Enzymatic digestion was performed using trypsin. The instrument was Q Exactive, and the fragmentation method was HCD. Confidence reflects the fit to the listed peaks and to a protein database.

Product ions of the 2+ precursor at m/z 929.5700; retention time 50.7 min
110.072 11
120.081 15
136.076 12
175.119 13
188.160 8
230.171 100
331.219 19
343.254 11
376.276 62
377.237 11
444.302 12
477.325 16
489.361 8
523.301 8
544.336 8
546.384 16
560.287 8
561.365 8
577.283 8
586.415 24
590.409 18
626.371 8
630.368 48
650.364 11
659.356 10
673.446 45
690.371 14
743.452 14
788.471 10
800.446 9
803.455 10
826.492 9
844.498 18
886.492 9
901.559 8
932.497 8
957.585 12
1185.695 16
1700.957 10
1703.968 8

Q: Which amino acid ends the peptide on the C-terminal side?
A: It is lysine (K).

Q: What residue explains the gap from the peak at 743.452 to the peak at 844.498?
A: The interval measures 101.046 and matches threonine (T), residue mass 101.048.

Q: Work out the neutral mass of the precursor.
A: Taking the proton mass 1.00728 off the m/z and then multiplying by 2 gives 1857.125 Da.

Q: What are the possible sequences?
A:
#1 [TMT6plex]-TLADLTLLDSPIK[TMT6plex] 99%

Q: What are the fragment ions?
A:
230.17 → cleaved tag
331.22 → b1
376.28 → y1
444.30 → b2
489.36 → y2
586.42 → y3
630.37 → b4
673.45 → y4
743.45 → b5
788.47 → y5
826.49 → b6-H2O
844.50 → b6
901.56 → y6
957.59 → b7
1185.70 → b9

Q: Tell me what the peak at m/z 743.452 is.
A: The identity of the m/z 743.452 peak is b5: the first 5 residues (TLADL), charge 1+.

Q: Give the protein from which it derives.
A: Apolipoprotein B-100 (APOB, P04114), residues 2013 to 2025.